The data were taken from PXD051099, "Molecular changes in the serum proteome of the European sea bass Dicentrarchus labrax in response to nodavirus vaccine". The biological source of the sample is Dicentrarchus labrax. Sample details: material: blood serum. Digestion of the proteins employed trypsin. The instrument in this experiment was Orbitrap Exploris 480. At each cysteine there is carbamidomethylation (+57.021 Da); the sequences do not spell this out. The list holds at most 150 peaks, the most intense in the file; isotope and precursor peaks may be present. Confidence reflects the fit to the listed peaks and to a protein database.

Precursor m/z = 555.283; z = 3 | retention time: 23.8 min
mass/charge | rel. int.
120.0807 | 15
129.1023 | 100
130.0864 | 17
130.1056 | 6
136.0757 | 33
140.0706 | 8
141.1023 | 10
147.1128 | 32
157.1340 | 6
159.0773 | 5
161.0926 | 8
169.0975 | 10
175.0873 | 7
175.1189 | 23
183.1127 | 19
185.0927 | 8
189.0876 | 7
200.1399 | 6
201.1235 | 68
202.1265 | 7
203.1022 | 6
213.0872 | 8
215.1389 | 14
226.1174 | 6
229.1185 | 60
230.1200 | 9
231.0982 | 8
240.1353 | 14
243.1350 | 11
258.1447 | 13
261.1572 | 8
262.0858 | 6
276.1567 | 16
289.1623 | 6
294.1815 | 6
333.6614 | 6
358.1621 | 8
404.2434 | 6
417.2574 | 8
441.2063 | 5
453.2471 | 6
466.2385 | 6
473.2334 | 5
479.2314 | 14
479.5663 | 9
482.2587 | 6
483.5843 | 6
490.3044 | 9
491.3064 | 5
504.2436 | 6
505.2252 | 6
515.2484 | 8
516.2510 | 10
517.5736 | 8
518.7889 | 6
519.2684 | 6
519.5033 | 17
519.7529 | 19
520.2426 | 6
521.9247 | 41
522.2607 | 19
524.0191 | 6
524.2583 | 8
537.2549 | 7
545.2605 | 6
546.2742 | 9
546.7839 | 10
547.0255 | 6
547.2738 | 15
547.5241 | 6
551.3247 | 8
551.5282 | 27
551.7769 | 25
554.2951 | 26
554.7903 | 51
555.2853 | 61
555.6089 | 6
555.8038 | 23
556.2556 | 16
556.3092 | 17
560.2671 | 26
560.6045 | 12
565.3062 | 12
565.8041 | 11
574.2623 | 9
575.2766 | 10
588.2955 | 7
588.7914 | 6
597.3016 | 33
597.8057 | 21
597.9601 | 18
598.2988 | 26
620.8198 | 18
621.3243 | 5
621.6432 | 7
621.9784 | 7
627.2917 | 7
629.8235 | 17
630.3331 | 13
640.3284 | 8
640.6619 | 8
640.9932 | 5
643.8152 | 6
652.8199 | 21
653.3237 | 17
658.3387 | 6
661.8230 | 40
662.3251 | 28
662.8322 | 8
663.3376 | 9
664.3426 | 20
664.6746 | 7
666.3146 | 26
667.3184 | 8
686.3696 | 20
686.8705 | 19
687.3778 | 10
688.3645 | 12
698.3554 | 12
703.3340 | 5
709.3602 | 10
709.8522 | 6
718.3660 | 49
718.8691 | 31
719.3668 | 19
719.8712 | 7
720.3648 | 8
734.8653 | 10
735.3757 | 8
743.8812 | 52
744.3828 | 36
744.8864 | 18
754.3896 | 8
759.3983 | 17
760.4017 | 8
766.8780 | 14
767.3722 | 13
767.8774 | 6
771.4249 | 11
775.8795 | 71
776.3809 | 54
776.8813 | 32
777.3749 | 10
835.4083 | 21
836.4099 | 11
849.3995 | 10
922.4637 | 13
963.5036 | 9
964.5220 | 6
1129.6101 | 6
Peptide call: IDIETEKHM[Oxidation]FKEK
Certainty: almost certain
Bonds covered: 11 of 12
Identified fragments: 120.0807 immonium F; 129.1023 y1-18; 130.0864 y1-17; 130.1056 y1-18 isotope; 147.1128 y1; 201.1235 a2; 202.1265 a2 isotope; 229.1185 b2; 230.1200 b2 isotope; 258.1447 y2-18; 276.1567 y2; 358.1621 int. DIE; 482.2587 y7^2+; 546.7839 y8^2+; 551.3247 y4; 555.2853 precursor^3+; 560.2671 int. KHM[Oxidation]F; 565.3062 y9-64^2+; 565.8041 y9-64^2+ isotope; 588.2955 y9-18^2+; 597.3016 y9^2+; 597.8057 y9^2+ isotope; 629.8235 y10-64^2+; 652.8199 y10-18^2+; 653.3237 y10-18^2+ isotope; 661.8230 y10^2+; 662.3251 y10^2+ isotope; 662.8322 y10^2+ 2nd isotope; 663.3376 y10^2+ 3rd isotope; 686.3696 y11-64^2+; 686.8705 y11-64^2+ isotope; 687.3778 y11-64^2+ 2nd isotope; 698.3554 y5; 709.3602 y11-18^2+; 709.8522 y11-17^2+; 718.3660 y11^2+; 718.8691 y11^2+ isotope; 719.3668 y11^2+ 2nd isotope; 719.8712 y11^2+ 3rd isotope; 743.8812 y12-64^2+; 744.3828 y12-64^2+ isotope; 744.8864 y12-64^2+ 2nd isotope; 766.8780 y12-18^2+; 775.8795 y12^2+; 776.3809 y12^2+ isotope; 776.8813 y12^2+ 2nd isotope; 835.4083 y6; 836.4099 y6 isotope; 963.5036 y7